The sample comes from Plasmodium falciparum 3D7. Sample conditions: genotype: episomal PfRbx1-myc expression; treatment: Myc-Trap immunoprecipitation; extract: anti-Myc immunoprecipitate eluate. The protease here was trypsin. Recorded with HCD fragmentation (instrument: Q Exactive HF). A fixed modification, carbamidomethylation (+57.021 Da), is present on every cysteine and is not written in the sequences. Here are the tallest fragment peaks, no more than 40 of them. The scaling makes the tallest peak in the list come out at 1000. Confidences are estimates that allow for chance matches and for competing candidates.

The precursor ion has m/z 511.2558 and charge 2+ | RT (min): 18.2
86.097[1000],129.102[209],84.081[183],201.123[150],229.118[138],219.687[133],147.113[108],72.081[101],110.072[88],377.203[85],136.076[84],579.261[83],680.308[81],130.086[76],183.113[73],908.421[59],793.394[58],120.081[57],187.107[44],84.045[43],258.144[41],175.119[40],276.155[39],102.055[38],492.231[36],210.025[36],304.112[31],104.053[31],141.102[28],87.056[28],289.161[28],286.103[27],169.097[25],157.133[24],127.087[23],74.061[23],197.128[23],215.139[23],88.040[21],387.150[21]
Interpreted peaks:
* 147.113 = y1 +K
* 276.155 = y2 +E
* 377.203 = y3 +T
* 492.231 = y4 +D
* 579.261 = y5 +S
* 680.308 = y6 +T
* 793.394 = y7 +L
* 908.421 = y8 +D
* 229.118 = b2 +ID
* 129.102 = y1-18
* 130.086 = y1-17
* 258.144 = y2-18
* 201.123 = a2
* 197.128 = int. LT-18
* 215.139 = int. LT
* 286.103 = int. TSD-18
* 304.112 = int. TSD
* 74.061 = imm. T
* 84.045 = imm. E-18
* 84.081 = imm. K-17
* 86.097 = imm. L/I
* 88.040 = imm. D
* 102.055 = imm. E
Suggested sequence: IDLTSDTEK
ID confidence: 0.99
Mods: none
Elemental formula: C42H72N10O19
Cleavages seen: 8 of 8
Source protein: ATP-dependent RNA helicase, putative (PF3D7_0602100, C6KSM1)
Neutral mass: 1020.497 Da